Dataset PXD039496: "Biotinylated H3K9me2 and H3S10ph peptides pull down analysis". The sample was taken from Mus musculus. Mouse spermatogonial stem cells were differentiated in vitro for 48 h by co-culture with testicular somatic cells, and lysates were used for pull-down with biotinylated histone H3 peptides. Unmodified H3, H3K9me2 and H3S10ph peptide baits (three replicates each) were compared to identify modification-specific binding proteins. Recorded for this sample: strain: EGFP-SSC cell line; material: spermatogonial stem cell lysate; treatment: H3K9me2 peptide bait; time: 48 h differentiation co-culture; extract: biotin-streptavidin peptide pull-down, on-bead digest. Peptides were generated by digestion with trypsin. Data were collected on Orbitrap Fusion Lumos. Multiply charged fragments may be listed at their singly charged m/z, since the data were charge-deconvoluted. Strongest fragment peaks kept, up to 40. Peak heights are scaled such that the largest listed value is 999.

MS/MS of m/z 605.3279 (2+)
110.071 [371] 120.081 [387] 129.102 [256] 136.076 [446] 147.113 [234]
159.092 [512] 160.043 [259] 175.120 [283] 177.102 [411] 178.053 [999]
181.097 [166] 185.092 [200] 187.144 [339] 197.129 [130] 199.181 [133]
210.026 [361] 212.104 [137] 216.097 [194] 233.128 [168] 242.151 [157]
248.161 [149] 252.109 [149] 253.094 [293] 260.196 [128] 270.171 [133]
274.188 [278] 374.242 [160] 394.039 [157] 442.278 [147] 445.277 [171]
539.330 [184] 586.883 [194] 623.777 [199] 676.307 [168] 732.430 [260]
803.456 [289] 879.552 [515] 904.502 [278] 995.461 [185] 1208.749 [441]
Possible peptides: {"GFTTASSIANLK": 0.99}
Modifications: none; Precursor mass error: +0.9 ppm; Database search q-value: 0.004; Protein match: Cyclin-dependent kinase 2-interacting protein (Cinp, Q9D0V8); Residues: 44-55; Precursor neutral mass: 1208.641 Da; Stretches of unproven order: G1-T3, S6-I8
Ion assignments: 120.081 [immonium F], 129.102 [y1-18], 147.113 [y1], 177.102 [a2], 260.196 [y2], 374.242 [y3], 445.277 [y4], 732.430 [y7], 803.456 [y8], 904.502 [y9]